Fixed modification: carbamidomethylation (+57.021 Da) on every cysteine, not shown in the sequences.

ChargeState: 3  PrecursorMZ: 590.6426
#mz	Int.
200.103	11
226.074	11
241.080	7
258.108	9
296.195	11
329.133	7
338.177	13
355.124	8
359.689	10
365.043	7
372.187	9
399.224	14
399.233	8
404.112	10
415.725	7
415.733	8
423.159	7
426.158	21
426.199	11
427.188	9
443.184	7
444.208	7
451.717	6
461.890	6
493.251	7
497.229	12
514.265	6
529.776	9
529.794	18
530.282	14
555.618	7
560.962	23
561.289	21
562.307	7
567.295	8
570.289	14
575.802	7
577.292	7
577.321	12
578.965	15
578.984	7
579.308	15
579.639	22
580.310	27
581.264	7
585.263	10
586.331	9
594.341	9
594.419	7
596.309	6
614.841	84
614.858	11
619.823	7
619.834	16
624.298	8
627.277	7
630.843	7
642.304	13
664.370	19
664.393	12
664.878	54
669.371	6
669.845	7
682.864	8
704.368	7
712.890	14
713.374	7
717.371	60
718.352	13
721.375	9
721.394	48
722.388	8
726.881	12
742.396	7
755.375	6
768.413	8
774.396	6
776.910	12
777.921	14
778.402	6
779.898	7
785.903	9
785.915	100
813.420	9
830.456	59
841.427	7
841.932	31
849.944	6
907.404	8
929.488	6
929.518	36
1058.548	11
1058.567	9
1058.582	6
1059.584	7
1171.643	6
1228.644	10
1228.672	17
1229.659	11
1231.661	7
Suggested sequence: AQENVGLEVLHELYR, probability 99%
Mods: none | Monoisotopic mass: 1768.9108 Da | Cleavages seen: 12 of 14 | Source protein: KH and PIN-domain containing protein (NEF87_000660, A0ABY6HLX1) | Position in protein: 64-78
Explained peaks: 338.177 is y2 +YR; 580.310 is y4 +EL; 717.371 is y5 +H; 830.456 is y6 +L; 415.733 is y6²⁺; 929.518 is y7 +V; 1058.567 is y8 +E; 529.776 is y8²⁺; 1171.643 is y9 +L; 586.331 is y9²⁺; 1228.672 is y10 +G; 614.841 is y10²⁺; 664.370 is y11²⁺ +V; 721.394 is y12²⁺ +N; 785.915 is y13²⁺ +E; 849.944 is y14²⁺ +Q; 200.103 is b2 +AQ; 443.184 is b4 +EN; 562.307 is y4-H2O; 813.420 is y6-NH3; 577.321 is y9-H2O²⁺; 712.890 is y12-NH3²⁺; 776.910 is y13-H2O²⁺; 841.427 is y14-NH3²⁺; 426.158 is b4-NH3; 581.264 is b6-H2O; 258.108 is QE internal; 399.224 is VGLE internal

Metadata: The origin of the sample is Candidatus Lokiarchaeum ossiferum. Sample details: material: formaldehyde-crosslinked cell lysate; treatment: anti-Lokiactin antibody pull-down; extract: immunoprecipitation, on-bead digest. The digestion used trypsin. Spectra from timsTOF HT.